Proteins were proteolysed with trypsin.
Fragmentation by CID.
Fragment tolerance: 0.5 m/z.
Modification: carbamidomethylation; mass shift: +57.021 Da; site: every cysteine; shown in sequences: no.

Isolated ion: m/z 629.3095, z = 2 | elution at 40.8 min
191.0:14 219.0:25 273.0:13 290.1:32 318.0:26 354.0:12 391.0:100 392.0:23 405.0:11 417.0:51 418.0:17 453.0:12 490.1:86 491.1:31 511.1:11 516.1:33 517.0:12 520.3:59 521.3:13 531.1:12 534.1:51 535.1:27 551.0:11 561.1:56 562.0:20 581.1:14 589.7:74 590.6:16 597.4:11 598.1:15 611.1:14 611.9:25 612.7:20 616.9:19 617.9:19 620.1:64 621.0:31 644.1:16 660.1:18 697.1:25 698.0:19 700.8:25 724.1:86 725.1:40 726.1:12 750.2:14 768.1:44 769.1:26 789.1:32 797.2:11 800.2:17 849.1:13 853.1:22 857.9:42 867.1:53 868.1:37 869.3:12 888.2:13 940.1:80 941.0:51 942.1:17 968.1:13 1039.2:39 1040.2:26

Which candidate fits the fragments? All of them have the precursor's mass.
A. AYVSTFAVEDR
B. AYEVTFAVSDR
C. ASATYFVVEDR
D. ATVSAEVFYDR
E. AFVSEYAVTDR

E; AFVSEYAVTDR. Count of matched b and y ions: 3 for A, 2 for B, 3 for C, 3 for D and 17 for E.

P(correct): 99%
Assigned peaks:
* 191.0 = a2+
* 219.0 = b2+
* 290.1 = y2+ or a3+
* 318.0 = b3+
* 391.0 = y3+
* 392.0 = y3+ 13C
* 405.0 = b4+
* 490.1 = y4+
* 491.1 = y4+ 13C
* 516.1 = b5-H2O+
* 517.0 = b5-H2O+ 13C
* 520.3 = y9++
* 534.1 = b5+
* 561.1 = y5+
* 562.0 = y5+ 13C
* 620.1 = precursor-H2O++
* 697.1 = b6+
* 724.1 = y6+
* 725.1 = y6+ 13C
* 750.2 = b7-H2O+
* 768.1 = b7+
* 769.1 = b7+ 13C
* 849.1 = b8-H2O+
* 853.1 = y7+
* 867.1 = b8+
* 868.1 = b8+ 13C
* 940.1 = y8+
* 941.0 = y8+ 13C
* 968.1 = b9+
* 1039.2 = y9+
* 1040.2 = y9+ 13C